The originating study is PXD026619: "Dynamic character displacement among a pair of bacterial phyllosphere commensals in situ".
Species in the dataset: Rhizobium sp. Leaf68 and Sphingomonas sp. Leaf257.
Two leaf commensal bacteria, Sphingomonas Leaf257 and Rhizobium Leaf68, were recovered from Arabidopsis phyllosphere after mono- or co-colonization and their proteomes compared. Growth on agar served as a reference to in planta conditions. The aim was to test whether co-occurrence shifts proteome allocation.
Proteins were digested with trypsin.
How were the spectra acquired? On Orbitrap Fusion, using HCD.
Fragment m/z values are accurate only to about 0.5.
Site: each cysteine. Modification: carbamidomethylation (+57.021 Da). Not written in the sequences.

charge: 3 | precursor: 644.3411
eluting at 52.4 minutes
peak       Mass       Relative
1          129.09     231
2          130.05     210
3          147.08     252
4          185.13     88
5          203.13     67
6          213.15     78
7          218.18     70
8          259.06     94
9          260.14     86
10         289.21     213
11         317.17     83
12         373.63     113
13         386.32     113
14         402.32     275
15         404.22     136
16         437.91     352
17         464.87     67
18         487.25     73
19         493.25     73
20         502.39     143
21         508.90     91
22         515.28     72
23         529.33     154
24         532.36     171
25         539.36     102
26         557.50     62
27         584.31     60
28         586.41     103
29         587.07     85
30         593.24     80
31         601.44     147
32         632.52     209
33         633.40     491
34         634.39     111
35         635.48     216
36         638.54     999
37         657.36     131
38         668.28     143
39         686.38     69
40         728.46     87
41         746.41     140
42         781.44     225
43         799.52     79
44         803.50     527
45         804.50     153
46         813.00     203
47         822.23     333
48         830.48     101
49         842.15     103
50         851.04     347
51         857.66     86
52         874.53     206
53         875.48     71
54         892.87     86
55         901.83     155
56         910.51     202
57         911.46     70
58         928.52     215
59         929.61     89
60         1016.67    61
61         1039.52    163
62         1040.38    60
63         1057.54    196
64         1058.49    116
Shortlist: unidentified
Measured neutral mass: 1930.001 Da